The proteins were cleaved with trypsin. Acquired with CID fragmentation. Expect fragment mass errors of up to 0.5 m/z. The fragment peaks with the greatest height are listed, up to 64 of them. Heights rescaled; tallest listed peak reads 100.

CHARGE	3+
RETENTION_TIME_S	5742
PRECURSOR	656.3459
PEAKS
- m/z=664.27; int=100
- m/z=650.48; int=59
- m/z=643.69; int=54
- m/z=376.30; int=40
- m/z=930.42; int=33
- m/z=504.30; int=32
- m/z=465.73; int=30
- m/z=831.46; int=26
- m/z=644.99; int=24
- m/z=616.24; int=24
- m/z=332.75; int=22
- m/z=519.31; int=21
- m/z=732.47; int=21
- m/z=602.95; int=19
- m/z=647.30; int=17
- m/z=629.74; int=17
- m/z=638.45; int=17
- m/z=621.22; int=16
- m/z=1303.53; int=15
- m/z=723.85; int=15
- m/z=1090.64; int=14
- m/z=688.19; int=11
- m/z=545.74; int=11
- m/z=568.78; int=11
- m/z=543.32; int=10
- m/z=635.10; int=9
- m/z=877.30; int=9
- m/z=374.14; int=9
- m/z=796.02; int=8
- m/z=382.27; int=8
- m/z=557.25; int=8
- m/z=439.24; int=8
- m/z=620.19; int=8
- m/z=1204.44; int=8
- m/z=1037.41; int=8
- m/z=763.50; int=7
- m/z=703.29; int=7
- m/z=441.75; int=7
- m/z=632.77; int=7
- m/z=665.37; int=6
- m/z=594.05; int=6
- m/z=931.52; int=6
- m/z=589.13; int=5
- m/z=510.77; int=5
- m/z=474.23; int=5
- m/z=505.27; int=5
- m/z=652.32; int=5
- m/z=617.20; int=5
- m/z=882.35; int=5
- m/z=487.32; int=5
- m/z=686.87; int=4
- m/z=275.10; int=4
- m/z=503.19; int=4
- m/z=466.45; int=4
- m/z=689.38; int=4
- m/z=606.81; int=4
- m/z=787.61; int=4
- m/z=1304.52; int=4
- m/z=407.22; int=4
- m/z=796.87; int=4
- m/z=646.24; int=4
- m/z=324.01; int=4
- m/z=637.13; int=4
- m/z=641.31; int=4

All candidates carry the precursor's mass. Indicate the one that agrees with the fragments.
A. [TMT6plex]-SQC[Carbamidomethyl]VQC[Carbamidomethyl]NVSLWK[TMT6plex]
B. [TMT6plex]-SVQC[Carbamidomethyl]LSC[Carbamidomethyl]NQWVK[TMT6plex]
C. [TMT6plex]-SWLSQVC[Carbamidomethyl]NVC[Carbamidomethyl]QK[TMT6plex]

C fits best. For the b and y ions, the match counts are 3 for A, 2 for B and 21 for C.

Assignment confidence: 99%
Peak identities:
* 376.30 = y1
* 504.30 = y2
* 664.27 = y3
* 332.75 = y3(2+)
* 763.50 = y4
* 382.27 = y4(2+)
* 877.30 = y5
* 439.24 = y5(2+)
* 1037.41 = y6
* 519.31 = y6(2+)
* 568.78 = y7(2+)
* 632.77 = y8(2+)
* 503.19 = b2
* 616.24 = b3
* 703.29 = b4
* 831.46 = b5
* 930.42 = b6
* 465.73 = b6(2+)
* 1090.64 = b7
* 545.74 = b7(2+)
* 1204.44 = b8
* 602.95 = b8(2+)
* 1303.53 = b9
* 652.32 = b9(2+)
* 732.47 = b10(2+)
* 487.32 = y2-NH3
* 647.30 = y3-NH3
* 643.69 = b9-H2O(2+)
* 650.48 = parent-H2O(3+)
* 505.27 = y2 13C
* 617.20 = b3 13C
* 665.37 = y3 13C
* 931.52 = b6 13C
* 1304.52 = b9 13C